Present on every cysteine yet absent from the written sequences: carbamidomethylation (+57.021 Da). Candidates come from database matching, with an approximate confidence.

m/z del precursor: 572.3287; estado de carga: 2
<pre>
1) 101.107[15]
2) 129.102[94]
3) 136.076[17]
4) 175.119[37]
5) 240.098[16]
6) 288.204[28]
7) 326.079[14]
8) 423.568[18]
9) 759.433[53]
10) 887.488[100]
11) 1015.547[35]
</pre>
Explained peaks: y7 = 887.488, y6 = 759.433, y1 = 175.119, y8 = 1015.547, y2 = 288.204, a1 = 101.107
Likeliest peptide: KQQLQTEIR (99%)
Intensity explained: 63%; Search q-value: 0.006; Residues whose order the peaks leave open: L4-E7

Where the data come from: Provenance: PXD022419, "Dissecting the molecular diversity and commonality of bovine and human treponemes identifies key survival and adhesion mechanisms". Protein digestion was performed with trypsin. Measured on Q Exactive.